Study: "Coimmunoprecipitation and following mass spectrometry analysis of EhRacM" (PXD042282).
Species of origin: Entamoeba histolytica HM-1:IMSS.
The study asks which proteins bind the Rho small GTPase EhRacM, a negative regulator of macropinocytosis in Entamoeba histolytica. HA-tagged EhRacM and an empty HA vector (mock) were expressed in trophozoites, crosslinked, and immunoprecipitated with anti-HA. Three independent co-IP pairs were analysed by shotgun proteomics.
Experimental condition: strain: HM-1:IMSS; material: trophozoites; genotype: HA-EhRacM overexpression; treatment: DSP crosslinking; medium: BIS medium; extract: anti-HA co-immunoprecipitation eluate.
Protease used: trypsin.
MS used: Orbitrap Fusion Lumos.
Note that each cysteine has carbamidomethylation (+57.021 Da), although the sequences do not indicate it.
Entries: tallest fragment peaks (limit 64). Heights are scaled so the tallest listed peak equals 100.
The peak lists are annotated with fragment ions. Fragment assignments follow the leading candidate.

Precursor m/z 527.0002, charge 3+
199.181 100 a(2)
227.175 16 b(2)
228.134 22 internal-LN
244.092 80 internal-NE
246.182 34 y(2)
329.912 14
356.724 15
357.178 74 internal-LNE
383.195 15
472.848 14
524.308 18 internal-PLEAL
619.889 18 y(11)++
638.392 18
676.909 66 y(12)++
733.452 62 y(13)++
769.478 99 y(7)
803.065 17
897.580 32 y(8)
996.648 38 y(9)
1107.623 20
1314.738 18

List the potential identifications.
* ILNEIVKPLEALVK (confidence 0.99)

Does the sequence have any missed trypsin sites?
None present.

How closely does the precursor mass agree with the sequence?
The calculated m/z comes out at 526.9992, for an error of +2.0 ppm.

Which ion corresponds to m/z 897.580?
Ion: y(8). m/z: 897.580. Corresponds to the last 8 residues (KPLEALVK), charge 1+.